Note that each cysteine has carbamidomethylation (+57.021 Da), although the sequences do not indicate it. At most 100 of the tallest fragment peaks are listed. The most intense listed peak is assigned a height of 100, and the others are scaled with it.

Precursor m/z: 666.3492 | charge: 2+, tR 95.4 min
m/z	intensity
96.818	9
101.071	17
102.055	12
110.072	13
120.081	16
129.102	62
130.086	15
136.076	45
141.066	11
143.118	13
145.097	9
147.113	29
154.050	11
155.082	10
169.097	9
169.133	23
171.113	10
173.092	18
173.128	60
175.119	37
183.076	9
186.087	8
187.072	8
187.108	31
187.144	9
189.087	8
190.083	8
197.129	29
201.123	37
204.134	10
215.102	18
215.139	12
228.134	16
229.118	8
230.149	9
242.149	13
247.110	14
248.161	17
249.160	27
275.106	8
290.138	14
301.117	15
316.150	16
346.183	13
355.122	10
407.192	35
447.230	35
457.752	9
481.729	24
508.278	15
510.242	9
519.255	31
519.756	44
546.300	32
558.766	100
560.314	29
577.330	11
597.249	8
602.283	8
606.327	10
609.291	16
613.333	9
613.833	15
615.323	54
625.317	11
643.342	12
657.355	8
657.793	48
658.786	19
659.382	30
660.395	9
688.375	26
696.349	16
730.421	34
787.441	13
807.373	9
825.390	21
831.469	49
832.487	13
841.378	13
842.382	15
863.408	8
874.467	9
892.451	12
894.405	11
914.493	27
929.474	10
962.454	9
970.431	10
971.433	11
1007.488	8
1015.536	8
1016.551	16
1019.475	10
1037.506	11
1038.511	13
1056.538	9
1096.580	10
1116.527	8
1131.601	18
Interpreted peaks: 101.071 imm(Q); 173.128 a2; 175.119 y1; 201.123 b2; 316.150 b3; 346.183 y4; 447.230 y5; 546.300 y6; 602.283 b6; 613.833 y13-H2O++; 659.382 y7; 730.421 y8; 831.469 y9; 1016.551 y11
Top candidate: SLDGQTALVTGGGR
Certainty: 0.99
Lower-ranked matches: none in contention
Mods: none
Elemental formula: C54H94N18O21
Monoisotopic mass: 1330.6841 Da
Intensity explained: 22%
Backbone bonds with an ion: 9 of 13
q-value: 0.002
Residues the ladder does not order: S1-L2, G4-Q5

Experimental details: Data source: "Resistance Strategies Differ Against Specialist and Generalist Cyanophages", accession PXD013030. The digestion used trypsin. Acquisition details: instrument Q Exactive, fragmentation HCD.